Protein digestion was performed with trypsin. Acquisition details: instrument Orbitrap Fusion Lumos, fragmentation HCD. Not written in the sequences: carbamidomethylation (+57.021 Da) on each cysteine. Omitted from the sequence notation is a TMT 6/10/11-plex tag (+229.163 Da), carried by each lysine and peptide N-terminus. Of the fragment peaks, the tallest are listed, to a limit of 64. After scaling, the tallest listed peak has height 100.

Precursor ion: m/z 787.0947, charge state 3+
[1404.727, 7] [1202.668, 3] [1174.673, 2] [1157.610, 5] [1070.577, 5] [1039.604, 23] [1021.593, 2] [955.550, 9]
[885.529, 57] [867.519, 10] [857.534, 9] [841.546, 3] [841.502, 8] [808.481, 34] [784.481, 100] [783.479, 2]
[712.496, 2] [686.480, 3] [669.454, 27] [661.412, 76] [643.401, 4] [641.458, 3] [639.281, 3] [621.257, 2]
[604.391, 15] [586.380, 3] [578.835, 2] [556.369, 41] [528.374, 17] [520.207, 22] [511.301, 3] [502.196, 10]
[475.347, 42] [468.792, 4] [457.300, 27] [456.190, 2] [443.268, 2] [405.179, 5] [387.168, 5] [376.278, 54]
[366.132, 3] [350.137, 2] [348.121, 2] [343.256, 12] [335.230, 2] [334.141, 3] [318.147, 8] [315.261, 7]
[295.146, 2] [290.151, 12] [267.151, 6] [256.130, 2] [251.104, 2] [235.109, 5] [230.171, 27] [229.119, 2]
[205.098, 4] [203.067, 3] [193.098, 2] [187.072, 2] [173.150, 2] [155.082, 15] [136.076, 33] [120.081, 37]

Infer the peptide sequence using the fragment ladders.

The precursor, m/z 787.0947 with charge state 3+, has neutral mass 2358.262 Da.

y series (read from the C-terminus; start 19.018, water plus a proton):
y1 376.278: +357.260 = K(+229.16)
y2 475.347: +99.069 = V
y3 604.391: +129.044 = E
y4 661.412: +57.021 = G
y5 808.481: +147.069 = F
y6 955.550: +147.069 = F
y7 1070.577: +115.027 = D
y8 1157.610: +87.033 = S
Delta mass, final y ion to intact peptide (MH+): 1201.66 = an unresolved gap

b ladder as read from the N-terminus, with a proton (1.007) as the base:
b1 343.256: +342.249 = L/I with the terminal +229.16
b2 457.300: +114.044 = N
b3 556.369: +99.069 = V
b4 669.454: +113.085 = L/I
b5 784.481: +115.027 = D
b6 885.529: +101.048 = T
b8 1039.604: +154.075 = maybe G + P; order not shown
b9 1202.668: +163.064 = Y
b11 1404.727: +202.059 = maybe A + M, or D + S; order not shown

Combined: LNVLDT<154.075>YSDFFGEVK. These steps give only the mass of each gap. Each L may be isoleucine.

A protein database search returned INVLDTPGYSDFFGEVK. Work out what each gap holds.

- PG: calculated 154.074, observed 154.075
The peptide's calculated mass is 2358.251 Da.

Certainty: 99%
Peak assignments: 784.481 b5, 661.412 y4, 885.529 b6, 376.278 y1, 475.347 y2, 556.369 b3, 120.081 F immonium, 808.481 y5, 136.076 Y immonium, 669.454 b4, 457.300 b2, 230.171 intact tag, 1039.604 b8, 520.207 internal PGYSD, 528.374 a3, 155.082 internal PG, 604.391 y3, 343.256 b1, 867.519 b6-H2O, 857.534 a6, 955.550 y6, 318.147 internal PGY, 1404.727 b11, 315.261 a1, 267.151 internal FF-CO, 1157.610 y8, 405.179 internal PGYS, 1070.577 y7, 205.098 internal FG, 643.401 y4-H2O, 334.141 internal FGE, 1202.668 b9, 641.458 a4, 586.380 y3-H2O, 366.132 internal YSD, 203.067 internal SD, 348.121 internal YSD-H2O, 350.137 internal SDF, 1174.673 a9, 256.130 internal TPG, 1021.593 b8-H2O, 295.146 internal FF, 229.119 internal LD, 251.104 internal YS, 187.072 internal GE